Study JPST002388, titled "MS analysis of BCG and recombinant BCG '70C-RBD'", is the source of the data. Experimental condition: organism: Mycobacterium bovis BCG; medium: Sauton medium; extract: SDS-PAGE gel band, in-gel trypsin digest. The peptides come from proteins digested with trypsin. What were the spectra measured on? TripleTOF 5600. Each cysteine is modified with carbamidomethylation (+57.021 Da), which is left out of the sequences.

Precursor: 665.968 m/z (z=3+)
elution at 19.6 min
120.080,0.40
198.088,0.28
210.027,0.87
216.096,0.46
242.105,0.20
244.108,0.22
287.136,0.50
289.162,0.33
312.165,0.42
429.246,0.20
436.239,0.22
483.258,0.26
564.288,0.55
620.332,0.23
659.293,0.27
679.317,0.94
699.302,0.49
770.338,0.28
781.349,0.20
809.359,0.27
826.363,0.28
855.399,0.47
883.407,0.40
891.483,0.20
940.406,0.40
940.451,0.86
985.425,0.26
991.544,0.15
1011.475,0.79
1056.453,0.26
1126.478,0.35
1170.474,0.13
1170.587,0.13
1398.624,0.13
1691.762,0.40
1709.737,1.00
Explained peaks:
| m/z | ion |
|---|---|
| 289.162 | y2 |
| 436.239 | y3 |
| 564.288 | y4 |
| 679.317 | y5 |
| 883.407 | y7 |
| 1011.475 | y9 |
| 1126.478 | y10 |
| 1398.624 | y13 |
| 1709.737 | y16 |
| 216.096 | b3 |
| 287.136 | b4 |
| 483.258 | b6 |
| 985.425 | b11 |
| 1056.453 | b12 |
| 809.359 | y6-NH3 |
| 1691.762 | y16-H2O |
| 198.088 | b3-H2O |
| 781.349 | b9-H2O |
| 120.080 | immonium F |
Interpretation: GSAAPVDSNADAGGFDQFNR (confident, 99%)
Share of listed intensity explained: 58%; Backbone bonds with an ion: 12 of 19; Observed mass: 1994.882 Da